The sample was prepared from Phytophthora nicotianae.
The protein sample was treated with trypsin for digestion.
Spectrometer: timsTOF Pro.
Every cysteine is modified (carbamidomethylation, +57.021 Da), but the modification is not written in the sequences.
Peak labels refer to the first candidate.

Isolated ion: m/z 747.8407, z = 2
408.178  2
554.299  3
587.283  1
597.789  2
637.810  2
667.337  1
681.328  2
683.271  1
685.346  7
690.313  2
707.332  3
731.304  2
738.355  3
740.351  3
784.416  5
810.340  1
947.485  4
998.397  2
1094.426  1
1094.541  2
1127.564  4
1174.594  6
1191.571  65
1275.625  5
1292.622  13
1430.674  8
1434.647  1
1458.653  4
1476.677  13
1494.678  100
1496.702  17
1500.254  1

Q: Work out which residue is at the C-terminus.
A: Residue: lysine (K).

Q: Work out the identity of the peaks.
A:
554.299 → y5
685.346 → y6 +M
784.416 → y7 +V
947.485 → y8 +Y
1191.571 → y10 +PM[Oxidation]
1292.622 → y11 +T
690.313 → y12²⁺ +S
810.340 → b7
998.397 → b9 +MG
1127.564 → y10-CH4SO
637.810 → y11-H2O²⁺
681.328 → y12-H2O²⁺
1494.678 → parent

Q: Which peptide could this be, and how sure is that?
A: DSTPM[Oxidation]YVMGVNHK (confidence 99%)

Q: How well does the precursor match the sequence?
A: Calc. m/z 747.8394, error +1.7 ppm.

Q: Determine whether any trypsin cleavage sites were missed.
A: Count: 0.

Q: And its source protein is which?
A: Glyceraldehyde-3-phosphate dehydrogenase (AM588_10008980, A0A0W8DUZ4), residues 128 to 140; the same sequence is also encoded elsewhere (other genes: 8).